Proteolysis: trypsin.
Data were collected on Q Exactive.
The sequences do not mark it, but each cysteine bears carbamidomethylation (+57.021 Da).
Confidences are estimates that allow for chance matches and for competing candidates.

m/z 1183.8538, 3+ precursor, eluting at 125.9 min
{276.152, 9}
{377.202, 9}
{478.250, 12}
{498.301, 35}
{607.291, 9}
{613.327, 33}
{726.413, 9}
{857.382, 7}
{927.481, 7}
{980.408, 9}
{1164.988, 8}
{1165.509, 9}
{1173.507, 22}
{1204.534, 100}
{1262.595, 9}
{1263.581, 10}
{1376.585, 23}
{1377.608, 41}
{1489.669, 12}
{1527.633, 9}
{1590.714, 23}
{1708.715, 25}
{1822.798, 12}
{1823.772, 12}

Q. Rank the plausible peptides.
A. RLLDDISNGYDDSEDGGHTLGDPSYSYETTEK (99%)

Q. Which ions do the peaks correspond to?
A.
276.152: y2
377.202: y3
478.250: y4
607.291: y5
857.382: y7
1204.534: y10
1376.585: y12
1489.669: y13
1590.714: y14
498.301: b4
613.327: b5
726.413: b6
927.481: b8
1262.595: b11
1377.608: b12
1708.715: b15
1822.798: b17
980.408: b18^2+
1173.507: b22^2+
1823.772: y17-H2O
1164.988: b22-NH3^2+
1527.633: b28-H2O^2+

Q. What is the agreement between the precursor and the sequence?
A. The error is +1.6 ppm, given a calculated m/z of 1183.8519.

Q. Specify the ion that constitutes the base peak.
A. The ion y10 gives the peak at m/z 1204.534; it corresponds to the last 10 residues (PSYSYETTEK), charge 1+.